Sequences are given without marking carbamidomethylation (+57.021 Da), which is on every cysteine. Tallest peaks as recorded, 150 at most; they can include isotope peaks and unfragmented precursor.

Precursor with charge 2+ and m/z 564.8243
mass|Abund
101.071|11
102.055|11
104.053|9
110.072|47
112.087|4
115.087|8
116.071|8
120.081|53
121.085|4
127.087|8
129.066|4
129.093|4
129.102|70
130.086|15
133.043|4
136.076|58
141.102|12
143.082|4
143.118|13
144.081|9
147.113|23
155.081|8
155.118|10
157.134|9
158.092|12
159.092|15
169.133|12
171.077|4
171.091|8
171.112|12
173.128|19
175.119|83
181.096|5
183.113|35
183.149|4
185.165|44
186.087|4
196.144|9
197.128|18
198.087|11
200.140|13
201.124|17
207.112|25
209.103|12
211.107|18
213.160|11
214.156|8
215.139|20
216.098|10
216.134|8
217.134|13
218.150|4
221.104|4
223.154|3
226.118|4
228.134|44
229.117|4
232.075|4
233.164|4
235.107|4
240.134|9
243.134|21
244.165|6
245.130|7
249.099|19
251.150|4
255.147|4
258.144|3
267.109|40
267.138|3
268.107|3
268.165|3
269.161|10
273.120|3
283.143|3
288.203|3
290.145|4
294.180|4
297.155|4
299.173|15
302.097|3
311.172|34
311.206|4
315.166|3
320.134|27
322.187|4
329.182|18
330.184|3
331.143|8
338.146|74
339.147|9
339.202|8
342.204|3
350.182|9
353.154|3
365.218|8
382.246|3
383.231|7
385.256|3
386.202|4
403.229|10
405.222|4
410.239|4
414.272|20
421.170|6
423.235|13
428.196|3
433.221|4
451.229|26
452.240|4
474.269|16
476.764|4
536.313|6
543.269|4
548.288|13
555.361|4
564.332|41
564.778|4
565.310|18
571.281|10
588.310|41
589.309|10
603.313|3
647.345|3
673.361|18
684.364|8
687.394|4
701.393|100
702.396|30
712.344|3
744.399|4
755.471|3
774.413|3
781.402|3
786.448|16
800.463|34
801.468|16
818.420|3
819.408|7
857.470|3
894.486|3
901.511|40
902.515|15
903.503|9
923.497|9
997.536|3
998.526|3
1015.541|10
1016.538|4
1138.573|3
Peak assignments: y(1) = 175.119; y(2) = 290.145; y(3) = 403.229; y(4) = 474.269; y(5) = 588.310; y(6) = 701.393; y(7) = 800.463; y(8) = 901.511; b(2) = 228.134; b(3) = 329.182; y(1)-17 = 158.092; y(2)-17 = 273.120; y(3)-17 = 386.202; y(5)-17 = 571.281; y(6)-17 = 684.364; y(9)-18 = 997.536; y(9)-17 = 998.526; b(2)-17 = 211.107; b(3)-18 = 311.172; b(4)-18 = 410.239; a(2) = 200.140; internal NTV-18 = 297.155; internal LNA = 299.173; internal NTV = 315.166; R-17 immonium = 112.087; b(3) isotope = 330.184; y(5) isotope = 589.309; y(6) isotope = 702.396; y(7) isotope = 801.468; y(8) isotope = 902.515
Top hit: LNTVLNALDR
Estimated confidence: high
Modifications: none
Molecular formula: C48H85N15O16
Error: +3.7 ppm
Cleavages seen: 8 of 9
Protein: Protein YOP1 (NCU05521, V5ILG0)
Residues: 253-262
Taxon: Neurospora crassa
Order taken from the database: L1-N2

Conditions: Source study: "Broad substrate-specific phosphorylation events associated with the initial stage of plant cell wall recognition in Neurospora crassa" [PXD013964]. Origin (species): Neurospora crassa. Mycelia lysed, reduced, alkylated, trypsin digested, C18 desalted; 200 µg peptides enriched for phosphopeptides by Fe3+-NTA IMAC; label-free LC-MS/MS on Q Exactive (HF) for global and phospho-proteome. The sample: strain: FGSC 2489; genotype: wild type; medium: Vogel's salts, pre-grown on 2% sucrose; treatment: glucomannodextrins; dose: 2 mM; time: 2 minute. Proteolysis: trypsin.